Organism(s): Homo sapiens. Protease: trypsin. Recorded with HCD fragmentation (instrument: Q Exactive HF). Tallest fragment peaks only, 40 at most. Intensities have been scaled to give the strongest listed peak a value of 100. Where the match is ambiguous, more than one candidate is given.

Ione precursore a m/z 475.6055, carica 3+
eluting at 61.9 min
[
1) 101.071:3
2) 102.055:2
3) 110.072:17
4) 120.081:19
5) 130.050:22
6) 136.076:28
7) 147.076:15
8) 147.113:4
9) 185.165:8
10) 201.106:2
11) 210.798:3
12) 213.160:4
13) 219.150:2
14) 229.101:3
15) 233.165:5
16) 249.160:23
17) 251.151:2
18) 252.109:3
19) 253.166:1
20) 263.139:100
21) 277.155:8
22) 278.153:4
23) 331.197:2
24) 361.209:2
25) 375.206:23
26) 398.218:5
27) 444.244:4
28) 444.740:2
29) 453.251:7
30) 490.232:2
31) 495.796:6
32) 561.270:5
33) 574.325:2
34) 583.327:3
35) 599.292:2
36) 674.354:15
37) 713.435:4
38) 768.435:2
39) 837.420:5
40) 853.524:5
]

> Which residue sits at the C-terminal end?
It is glutamine (Q).

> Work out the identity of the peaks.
[(147.08, "y_1"), (444.24, "y_4"), (713.44, "y_6"), (398.22, "b_3"), (599.29, "b_5"), (583.33, "b_10^2"), (130.05, "y_1-NH3"), (574.33, "b_10-H2O^2"), (233.17, "a_2"), (101.07, "imm. Q"), (110.07, "imm. H"), (120.08, "imm. F")]

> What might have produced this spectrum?
1. FLHNSILRPSLQ (0.99)

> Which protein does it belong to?
Glutathione hydrolase 5 proenzyme (GGT5, P36269), residues 183 to 194.

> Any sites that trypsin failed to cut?
It has none.

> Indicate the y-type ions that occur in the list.
y1, y4 and y6.

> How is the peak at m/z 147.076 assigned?
At m/z 147.076: y_1, corresponding to the last residue (Q), charge 1+.